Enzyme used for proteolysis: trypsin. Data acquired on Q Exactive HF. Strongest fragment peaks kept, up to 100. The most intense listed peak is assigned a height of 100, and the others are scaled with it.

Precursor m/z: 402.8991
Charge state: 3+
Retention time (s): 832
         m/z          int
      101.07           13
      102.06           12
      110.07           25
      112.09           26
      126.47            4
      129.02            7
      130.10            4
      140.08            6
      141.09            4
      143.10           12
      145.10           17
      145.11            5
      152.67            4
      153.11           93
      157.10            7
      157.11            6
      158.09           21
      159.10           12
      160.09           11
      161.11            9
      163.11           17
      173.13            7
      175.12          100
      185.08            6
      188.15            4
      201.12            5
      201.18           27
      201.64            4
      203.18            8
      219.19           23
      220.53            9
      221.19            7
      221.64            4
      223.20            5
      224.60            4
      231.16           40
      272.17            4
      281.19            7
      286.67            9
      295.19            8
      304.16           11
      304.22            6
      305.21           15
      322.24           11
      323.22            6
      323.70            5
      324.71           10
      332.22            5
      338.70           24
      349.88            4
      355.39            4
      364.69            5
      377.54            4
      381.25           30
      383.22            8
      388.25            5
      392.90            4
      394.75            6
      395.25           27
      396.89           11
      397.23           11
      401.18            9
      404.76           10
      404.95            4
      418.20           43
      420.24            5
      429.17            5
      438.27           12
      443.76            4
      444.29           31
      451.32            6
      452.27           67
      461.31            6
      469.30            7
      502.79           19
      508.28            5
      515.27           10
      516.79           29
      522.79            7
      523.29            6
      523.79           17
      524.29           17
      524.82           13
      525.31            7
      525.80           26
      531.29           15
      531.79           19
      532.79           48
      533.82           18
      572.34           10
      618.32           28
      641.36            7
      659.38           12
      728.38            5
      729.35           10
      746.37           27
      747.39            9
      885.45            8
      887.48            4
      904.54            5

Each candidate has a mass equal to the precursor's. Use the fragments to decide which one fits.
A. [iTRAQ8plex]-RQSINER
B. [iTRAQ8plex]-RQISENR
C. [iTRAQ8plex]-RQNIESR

A fits best. Matches (b and y ions) = 13 for A, 9 for B and 7 for C.

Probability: 99%
Peak assignments:
y1	175.12
y2	304.16
y3	418.20
y4	531.29
y5	618.32
y6	746.37
b1	461.31
b1++	231.16
b2++	295.19
b3++	338.70
b4++	395.25
b5++	452.27
b6++	516.79
y1-NH3	158.09
y3-NH3	401.18
y6-H2O	728.38
y6-NH3	729.35
y6-H2O++	364.69
b2-NH3	572.34
b2-NH3++	286.67
b3-NH3	659.38
b5-NH3++	443.76
b6-NH3++	508.28
p-H2O+++	396.89
p-NH3+++	397.23
imm. Q	101.07
imm. E	102.06
imm. R-NH3	112.09
cleaved tag	305.21